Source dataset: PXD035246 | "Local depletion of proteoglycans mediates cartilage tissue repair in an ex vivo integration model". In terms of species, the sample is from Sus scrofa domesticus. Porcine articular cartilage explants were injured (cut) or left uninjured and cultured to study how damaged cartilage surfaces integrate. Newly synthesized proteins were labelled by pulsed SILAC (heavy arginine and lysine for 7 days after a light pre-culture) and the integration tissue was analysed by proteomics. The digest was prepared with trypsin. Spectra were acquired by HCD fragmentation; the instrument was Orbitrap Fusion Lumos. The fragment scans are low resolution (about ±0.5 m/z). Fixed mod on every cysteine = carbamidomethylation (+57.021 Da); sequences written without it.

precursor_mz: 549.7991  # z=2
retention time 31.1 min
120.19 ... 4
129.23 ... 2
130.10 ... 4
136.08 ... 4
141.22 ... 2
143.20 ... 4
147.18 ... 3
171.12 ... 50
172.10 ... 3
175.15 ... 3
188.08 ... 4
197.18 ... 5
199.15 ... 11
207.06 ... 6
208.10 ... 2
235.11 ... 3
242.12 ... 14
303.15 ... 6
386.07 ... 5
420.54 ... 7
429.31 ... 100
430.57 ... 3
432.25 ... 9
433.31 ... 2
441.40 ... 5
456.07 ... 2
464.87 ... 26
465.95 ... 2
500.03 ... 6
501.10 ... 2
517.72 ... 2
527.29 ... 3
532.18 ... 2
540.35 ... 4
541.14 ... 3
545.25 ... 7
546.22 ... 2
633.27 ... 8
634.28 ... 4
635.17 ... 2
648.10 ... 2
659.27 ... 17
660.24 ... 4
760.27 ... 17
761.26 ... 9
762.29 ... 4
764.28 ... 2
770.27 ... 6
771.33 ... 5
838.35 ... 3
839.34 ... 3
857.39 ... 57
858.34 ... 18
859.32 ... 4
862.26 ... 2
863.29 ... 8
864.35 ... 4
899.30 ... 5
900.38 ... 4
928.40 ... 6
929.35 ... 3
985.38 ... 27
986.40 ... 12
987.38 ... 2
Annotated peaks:
m/z 175.15: y(1)
m/z 303.15: y(2)
m/z 432.25: y(3)
m/z 545.25: y(4)
m/z 659.27: y(5)
m/z 760.27: y(6)
m/z 857.39: y(7)
m/z 429.31: y(7)^2+
m/z 928.40: y(8)
m/z 464.87: y(8)^2+
m/z 985.38: y(9)
m/z 171.12: b(2)
m/z 242.12: b(3)
m/z 527.29: y(4)-18
m/z 433.31: y(3) isotope
m/z 546.22: y(4) isotope
m/z 660.24: y(5) isotope
m/z 761.26: y(6) isotope
m/z 858.34: y(7) isotope
m/z 929.35: y(8) isotope
m/z 986.40: y(9) isotope
Top candidate: IGAPTNLEQR [0.99]
Modified residues: none
Calculated monoisotopic mass: 1097.5829 Da
Precursor mass error: +0.7 ppm
Bonds covered: 9 of 9
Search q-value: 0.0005
Residues the ladder does not order: none